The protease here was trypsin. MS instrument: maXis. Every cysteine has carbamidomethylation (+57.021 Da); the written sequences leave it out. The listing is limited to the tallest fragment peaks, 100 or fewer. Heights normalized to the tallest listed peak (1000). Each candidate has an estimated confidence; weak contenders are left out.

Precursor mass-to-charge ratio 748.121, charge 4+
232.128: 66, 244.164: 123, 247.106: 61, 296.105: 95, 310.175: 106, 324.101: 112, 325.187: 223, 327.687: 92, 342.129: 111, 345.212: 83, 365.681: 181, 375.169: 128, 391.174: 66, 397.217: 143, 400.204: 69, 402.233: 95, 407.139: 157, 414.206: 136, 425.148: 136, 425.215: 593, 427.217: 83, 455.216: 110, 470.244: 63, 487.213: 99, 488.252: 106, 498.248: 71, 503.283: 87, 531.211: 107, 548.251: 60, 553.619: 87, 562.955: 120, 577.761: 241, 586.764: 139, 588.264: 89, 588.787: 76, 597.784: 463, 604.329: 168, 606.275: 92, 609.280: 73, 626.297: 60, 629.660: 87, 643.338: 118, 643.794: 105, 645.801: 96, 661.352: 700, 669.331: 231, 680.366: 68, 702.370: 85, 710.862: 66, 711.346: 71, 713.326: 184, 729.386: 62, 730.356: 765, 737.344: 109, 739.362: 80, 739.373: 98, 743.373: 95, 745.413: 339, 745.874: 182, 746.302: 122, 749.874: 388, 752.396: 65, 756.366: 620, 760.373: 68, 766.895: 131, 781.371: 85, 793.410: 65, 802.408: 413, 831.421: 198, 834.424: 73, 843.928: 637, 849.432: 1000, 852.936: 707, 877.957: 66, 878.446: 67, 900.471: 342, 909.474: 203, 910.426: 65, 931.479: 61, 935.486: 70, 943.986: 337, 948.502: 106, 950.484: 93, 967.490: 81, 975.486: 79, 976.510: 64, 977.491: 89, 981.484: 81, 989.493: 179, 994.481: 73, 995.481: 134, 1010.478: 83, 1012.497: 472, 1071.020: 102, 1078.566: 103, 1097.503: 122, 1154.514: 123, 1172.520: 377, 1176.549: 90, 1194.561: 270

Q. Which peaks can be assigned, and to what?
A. 244.164 -> y2; 345.212 -> y3; 402.233 -> y4; 503.283 -> y5; 604.329 -> y6; 661.352 -> y7; 849.432 -> y9; 1012.497 -> y10; 1172.520 -> y11; 586.764 -> y11(2+); 425.215 -> b4; 669.331 -> b6; 756.366 -> b7; 427.217 -> b8(2+); 950.484 -> b9; 1078.566 -> b10; 766.895 -> b14(2+); 802.408 -> b15(2+); 852.936 -> b16(2+); 909.474 -> b17(2+); 989.493 -> b18(2+); 1071.020 -> b19(2+); 643.338 -> y7-H2O; 831.421 -> y9-H2O; 994.481 -> y10-H2O; 995.481 -> y10-NH3; 1154.514 -> y11-H2O; 577.761 -> y11-H2O(2+); 793.410 -> b15-H2O(2+); 843.928 -> b16-H2O(2+); 900.471 -> b17-H2O(2+); 397.217 -> a4; 296.105 -> internal CY-CO; 324.101 -> internal CY; 342.129 -> internal PED; 375.169 -> internal TIC; 407.139 -> internal CYT-H2O; 425.148 -> internal CYT; 455.216 -> internal PEDI

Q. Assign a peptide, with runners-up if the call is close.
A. {"SSLHPFSPPKPEDIATICYTSGTTGTPK": 0.99}

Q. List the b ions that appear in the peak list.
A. b4, b6, b7, b8, b9, b10, b14, b15, b16, b17, b18 and b19.

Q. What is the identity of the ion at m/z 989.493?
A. The identity of the m/z 989.493 peak is b18(2+): the first 18 residues (SSLHPFSPPKPEDIATIC), charge 2+.

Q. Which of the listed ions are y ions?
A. y2, y3, y4, y5, y6, y7, y9, y10 and y11.

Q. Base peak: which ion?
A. At m/z 849.432: y9, corresponding to the last 9 residues (TSGTTGTPK), charge 1+.